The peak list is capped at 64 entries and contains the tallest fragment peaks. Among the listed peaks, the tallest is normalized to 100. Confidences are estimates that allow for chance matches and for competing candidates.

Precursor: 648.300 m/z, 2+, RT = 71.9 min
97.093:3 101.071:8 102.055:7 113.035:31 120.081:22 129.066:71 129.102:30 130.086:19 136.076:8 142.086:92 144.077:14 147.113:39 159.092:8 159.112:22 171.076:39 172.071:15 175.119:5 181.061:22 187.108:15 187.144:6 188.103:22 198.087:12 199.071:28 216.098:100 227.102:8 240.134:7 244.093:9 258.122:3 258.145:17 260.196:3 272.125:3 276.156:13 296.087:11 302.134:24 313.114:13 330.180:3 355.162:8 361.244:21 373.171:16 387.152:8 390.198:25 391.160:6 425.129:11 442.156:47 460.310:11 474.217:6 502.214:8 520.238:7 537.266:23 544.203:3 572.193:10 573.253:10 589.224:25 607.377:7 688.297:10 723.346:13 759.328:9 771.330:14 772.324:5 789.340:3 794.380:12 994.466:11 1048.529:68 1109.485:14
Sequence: K(cm)DAEAWFNEK
Estimated confidence: moderate, 75%
Observed mass: 1294.585 Da
Peak labels: 102.055 Imm-E; 120.081 Imm-F; 129.102 y1-H2O; 130.086 y1-NH3; 147.113 y1; 159.092 Imm-W; 159.112 a1; 258.145 y2-H2O; 272.125 int(AEA); 276.156 y2; 302.134 b2; 355.162 b3-H2O; 373.171 b3; 387.152 int(DAEA); 390.198 y3; 391.160 int(FNE); 474.217 a4; 502.214 b4; 520.238 y4-NH3; 537.266 y4; 573.253 b5; 723.346 y5; 759.328 b6; 794.380 y6; 994.466 y8; 1109.485 y9

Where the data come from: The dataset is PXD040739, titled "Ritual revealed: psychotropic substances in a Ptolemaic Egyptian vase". Recorded for this sample: material: archaeological vase residue (pulverized pottery); extract: SDS digest with trypsin (S-Trap). Protease for the digest: trypsin. The spectra come from Q Exactive Plus, and fragmentation was by HCD.